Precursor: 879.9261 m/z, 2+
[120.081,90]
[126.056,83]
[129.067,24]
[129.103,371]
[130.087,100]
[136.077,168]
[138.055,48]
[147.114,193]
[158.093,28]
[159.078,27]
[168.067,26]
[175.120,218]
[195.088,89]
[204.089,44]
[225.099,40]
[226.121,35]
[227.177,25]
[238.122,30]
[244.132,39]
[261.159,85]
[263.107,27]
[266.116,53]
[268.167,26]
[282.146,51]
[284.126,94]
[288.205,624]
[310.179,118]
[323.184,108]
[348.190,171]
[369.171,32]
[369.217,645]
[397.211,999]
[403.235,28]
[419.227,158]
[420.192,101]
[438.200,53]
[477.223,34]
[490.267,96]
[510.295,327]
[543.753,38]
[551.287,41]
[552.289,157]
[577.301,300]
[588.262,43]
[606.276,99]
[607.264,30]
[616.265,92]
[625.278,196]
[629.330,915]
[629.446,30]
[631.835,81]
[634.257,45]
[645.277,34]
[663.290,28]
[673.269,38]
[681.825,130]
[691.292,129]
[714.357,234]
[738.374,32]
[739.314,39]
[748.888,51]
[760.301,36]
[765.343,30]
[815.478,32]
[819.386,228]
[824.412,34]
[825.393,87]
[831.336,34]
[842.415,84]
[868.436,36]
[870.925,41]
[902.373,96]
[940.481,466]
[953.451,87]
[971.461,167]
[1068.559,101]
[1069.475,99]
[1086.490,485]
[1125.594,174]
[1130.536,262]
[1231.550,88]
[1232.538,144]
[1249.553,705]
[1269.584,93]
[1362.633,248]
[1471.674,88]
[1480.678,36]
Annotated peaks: 175.120 = y1 | 288.205 = y2 | 403.235 = y3 | 629.330 = y5 | 940.481 = y8 | 1068.559 = y9 | 1125.594 = y10 | 631.835 = y11^2+ | 748.888 = y13^2+ | 263.107 = b2 | 634.257 = b5 | 691.292 = b6 | 819.386 = b7 | 1130.536 = b10 | 1471.674 = b13 | 158.093 = y1-NH3 | 616.265 = b5-H2O | 673.269 = b6-H2O | 606.276 = a5 | 663.290 = a6 | 870.925 = parent-H2O^2+ | 323.184 = internal HGK | 120.081 = immonium F
Best hit: FDFSHGKPVDPEDLR
Confidence: 90%
Other candidates: none in contention
Modifications: none; Precursor mass error: +0.2 ppm; Explained intensity: 32%; Cleavages seen: 9 of 14; Measured neutral mass: 1757.838 Da; Residues whose order the peaks leave open: F1-D2, F3-S4, P8-D10, P11-E12

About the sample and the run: The material is from Arabidopsis thaliana. Sample details: strain: Col-0; genotype: wild type; material: seedlings (cotyledons); treatment: lincomycin; time: 6 days after sowing; extract: soluble protein fraction. Proteolysis: trypsin. Acquisition instrument: Q Exactive.